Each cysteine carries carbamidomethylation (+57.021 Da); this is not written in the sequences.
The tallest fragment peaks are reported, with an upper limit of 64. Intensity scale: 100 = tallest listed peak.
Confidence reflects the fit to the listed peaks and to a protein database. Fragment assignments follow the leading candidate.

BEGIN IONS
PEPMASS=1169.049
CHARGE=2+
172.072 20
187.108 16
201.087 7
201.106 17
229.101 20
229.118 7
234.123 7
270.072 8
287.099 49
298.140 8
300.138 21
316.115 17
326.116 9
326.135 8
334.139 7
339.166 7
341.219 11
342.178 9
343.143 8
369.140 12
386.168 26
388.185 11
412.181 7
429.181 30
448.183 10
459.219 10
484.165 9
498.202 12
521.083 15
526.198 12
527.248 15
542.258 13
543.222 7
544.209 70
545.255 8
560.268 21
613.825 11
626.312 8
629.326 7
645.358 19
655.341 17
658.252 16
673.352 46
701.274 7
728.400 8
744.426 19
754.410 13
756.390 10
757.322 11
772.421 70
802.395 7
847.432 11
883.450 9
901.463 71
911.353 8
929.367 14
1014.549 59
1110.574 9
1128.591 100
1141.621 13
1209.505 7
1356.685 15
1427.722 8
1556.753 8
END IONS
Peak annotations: [(1209.51, "y11"), (388.19, "b4"), (459.22, "b5"), (560.27, "b6"), (673.35, "b7"), (772.42, "b8"), (901.46, "b9"), (1014.55, "b10"), (1128.59, "b11"), (1356.69, "b13"), (1427.72, "b14"), (1556.75, "b15"), (542.26, "b6-H2O"), (655.34, "b7-H2O"), (754.41, "b8-H2O"), (883.45, "b9-H2O"), (1110.57, "b11-H2O"), (645.36, "a7"), (744.43, "a8"), (172.07, "NG internal"), (201.09, "AE internal"), (201.11, "PM-CO internal"), (229.10, "PM internal"), (229.12, "VE internal"), (287.10, "NGD internal"), (300.14, "PMA internal"), (316.12, "AED internal"), (343.14, "NPM internal"), (386.17, "DVNG internal"), (429.18, "PMAE internal"), (544.21, "PMAED internal")]
Interpretation: KGSDATLVEINPMAEDVNGDVY [0.99]
PTMs: none
Molecular formula: C99H157N25O38S
Calculated mass: 2336.0842 Da
Intensity explained: 71%
Source protein: Succinate--CoA ligase [ADP-forming] subunit beta, mitochondrial (suca-1, P53588)
Protein's organism: Caenorhabditis elegans
Observed mass: 2336.083 Da

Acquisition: Biological source: Caenorhabditis elegans. Sample conditions: strain: syp-4::ha(ie29); gfp::cosa-1(meIs8); genotype: HA-tagged SYP-4, GFP-tagged COSA-1; material: meiotic nuclei from germline; time: young adult (48 hours after L1); medium: peptone-enriched nematode growth medium with E. coli OP50; treatment: bait: anti-HA antibody (SYP-4::HA); extract: anti-HA immunoprecipitation, in-gel digestion. The peptides come from proteins digested with chymotrypsin.